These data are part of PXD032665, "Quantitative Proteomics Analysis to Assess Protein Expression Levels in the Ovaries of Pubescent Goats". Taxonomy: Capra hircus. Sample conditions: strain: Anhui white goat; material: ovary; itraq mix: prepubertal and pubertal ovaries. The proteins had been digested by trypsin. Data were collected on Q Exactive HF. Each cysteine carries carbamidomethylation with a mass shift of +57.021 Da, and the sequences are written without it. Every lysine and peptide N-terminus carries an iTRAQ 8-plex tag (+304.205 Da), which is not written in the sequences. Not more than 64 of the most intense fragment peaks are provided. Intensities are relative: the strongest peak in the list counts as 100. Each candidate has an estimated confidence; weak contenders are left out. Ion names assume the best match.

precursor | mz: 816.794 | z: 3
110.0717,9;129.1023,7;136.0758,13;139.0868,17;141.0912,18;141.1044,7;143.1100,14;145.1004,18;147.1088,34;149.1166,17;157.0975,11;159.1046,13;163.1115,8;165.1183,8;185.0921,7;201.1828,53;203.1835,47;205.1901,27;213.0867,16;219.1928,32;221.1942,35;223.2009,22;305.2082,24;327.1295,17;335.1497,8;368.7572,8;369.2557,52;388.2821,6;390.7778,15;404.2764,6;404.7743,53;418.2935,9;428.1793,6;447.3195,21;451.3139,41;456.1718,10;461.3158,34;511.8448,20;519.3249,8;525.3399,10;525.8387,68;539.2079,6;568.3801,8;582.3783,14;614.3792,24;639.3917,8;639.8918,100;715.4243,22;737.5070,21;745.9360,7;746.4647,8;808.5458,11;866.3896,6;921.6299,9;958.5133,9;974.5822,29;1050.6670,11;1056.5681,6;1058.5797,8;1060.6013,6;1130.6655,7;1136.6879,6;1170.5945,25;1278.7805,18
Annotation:
  451.3139 y1 +K
  614.3792 y2 +Y
  715.4243 y3 +T
  958.5133 y5 +NE
  1170.5945 y7 +PD
  737.5070 b1 +K
  369.2557 b1²⁺
  808.5458 b2 +A
  404.7743 b2²⁺
  921.6299 b3 +L
  461.3158 b3²⁺
  1050.6670 b4 +E
  525.8387 b4²⁺
  582.3783 b5²⁺ +L
  1278.7805 b6 +D
  639.8918 b6²⁺
  745.9360 b8²⁺ +PD
  185.0921 int DP-CO
  213.0867 int DP
  327.1295 int PDN
  456.1718 int PDNE
  136.0758 Y immonium
  305.2082 intact tag
Peptide matches:
  KALELDPDNETYK (prob. 99%)
Modifications: only the fixed ones
Chemical formula: C88[13C]21H178N25[15N]3O34
Monoisotopic mass: 2447.3676 Da
Order not shown by the fragments: P7-D8, N9-E10